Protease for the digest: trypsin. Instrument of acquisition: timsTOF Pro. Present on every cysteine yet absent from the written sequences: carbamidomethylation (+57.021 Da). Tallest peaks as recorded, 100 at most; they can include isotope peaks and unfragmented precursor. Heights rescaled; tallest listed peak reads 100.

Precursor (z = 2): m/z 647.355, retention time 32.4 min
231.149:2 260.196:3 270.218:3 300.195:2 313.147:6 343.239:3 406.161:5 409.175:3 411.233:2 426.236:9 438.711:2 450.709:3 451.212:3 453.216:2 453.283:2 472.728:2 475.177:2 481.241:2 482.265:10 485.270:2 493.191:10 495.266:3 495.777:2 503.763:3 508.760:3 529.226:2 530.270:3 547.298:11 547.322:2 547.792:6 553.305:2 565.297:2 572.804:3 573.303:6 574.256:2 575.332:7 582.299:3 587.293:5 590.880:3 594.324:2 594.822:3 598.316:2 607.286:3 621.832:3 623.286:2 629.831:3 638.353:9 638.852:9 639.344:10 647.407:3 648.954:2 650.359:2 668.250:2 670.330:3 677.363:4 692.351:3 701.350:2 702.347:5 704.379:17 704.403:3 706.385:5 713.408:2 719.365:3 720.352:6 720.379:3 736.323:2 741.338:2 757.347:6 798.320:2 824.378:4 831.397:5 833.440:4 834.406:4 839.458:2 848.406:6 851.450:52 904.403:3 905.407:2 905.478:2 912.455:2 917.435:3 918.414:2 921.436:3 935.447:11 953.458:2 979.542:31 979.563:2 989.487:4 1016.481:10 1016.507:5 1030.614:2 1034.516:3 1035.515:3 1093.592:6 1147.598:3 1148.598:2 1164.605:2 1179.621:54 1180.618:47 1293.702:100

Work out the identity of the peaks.
y2 260.196
y5 575.332
y6 704.379
y7 851.450
y8 979.542
y9 1093.592
y9 2+ 547.298
b6 719.365
b7 848.406
b8 935.447
b9 1034.516
b10 1147.598
y7-H2O 833.440
y10-NH3 2+ 582.299
b5-NH3 573.303
b6-NH3 702.347
b7-NH3 831.397
b8-H2O 917.435
b8-NH3 918.414
b9-H2O 1016.507
b9-H2O 2+ 508.760
b10-H2O 2+ 565.297
precursor-H2O 2+ 638.353
precursor 1293.702
internal FEE 406.161
internal FEES 493.191
precursor-H2O 2+ isotope 638.852
b9 isotope 1035.515
b10 isotope 1148.598

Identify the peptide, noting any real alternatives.
LSNKFEESVIK
How sure: 0.99